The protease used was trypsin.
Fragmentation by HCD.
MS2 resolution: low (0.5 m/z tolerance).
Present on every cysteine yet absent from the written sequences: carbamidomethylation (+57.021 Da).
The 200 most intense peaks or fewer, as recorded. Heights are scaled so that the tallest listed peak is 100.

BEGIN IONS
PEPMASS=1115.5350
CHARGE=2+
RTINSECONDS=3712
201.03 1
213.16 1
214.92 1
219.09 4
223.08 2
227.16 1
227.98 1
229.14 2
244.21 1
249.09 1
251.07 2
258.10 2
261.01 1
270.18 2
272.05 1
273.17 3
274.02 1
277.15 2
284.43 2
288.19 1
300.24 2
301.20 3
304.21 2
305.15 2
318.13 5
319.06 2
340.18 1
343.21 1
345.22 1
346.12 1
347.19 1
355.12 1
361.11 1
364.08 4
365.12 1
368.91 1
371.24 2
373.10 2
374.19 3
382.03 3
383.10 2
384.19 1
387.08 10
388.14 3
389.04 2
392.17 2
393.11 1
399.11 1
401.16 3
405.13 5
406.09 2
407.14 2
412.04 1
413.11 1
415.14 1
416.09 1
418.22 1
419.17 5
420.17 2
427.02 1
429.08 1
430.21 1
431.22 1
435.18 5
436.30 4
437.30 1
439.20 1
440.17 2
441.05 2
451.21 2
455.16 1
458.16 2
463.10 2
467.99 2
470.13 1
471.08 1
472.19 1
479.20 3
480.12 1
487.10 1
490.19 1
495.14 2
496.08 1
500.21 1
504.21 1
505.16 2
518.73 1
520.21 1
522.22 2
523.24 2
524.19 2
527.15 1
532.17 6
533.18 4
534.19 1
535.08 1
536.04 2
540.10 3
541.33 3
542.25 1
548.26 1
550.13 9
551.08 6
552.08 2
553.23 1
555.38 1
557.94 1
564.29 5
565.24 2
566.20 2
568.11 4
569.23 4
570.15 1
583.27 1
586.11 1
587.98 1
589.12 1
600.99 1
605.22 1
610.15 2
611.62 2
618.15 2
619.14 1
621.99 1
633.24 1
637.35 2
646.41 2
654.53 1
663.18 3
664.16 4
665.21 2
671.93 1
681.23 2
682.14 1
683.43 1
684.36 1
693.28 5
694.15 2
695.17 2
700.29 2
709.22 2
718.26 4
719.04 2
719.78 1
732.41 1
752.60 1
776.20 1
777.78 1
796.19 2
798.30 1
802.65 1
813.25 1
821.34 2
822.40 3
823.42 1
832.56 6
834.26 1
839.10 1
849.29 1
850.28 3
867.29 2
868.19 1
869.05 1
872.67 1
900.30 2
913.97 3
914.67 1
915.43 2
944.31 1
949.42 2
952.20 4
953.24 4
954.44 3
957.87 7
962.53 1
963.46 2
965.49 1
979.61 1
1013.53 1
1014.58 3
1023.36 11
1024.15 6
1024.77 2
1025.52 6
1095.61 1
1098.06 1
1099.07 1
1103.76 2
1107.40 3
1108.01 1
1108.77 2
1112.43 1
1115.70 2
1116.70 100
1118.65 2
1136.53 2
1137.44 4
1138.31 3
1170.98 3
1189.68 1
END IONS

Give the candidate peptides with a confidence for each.
1) SVMSYIDAINLAMKEEMER (99%)

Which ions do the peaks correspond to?
304.21 y2+, 435.18 y3+, 564.29 y4+, 693.28 y5+, 821.34 y6+, 1023.36 y8+, 1136.53 y9+, 318.13 b3+, 405.13 b4+, 568.11 b5+, 681.23 b6+, 867.29 b8+, 387.08 b4-H2O+, 550.13 b5-H2O+, 565.24 y4+ M+1, 694.15 y5+ M+1, 868.19 b8+ M+1

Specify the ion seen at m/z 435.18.
Identity of m/z 435.18: y3+ - the last 3 residues (MER), charge 1+.

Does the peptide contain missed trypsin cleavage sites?
missed=1; after K14.

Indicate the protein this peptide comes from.
2-oxoisovalerate dehydrogenase subunit beta (bfmBAB, P37941), residues 2 to 20.

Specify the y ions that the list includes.
y2, y3, y4, y5, y6, y8 and y9.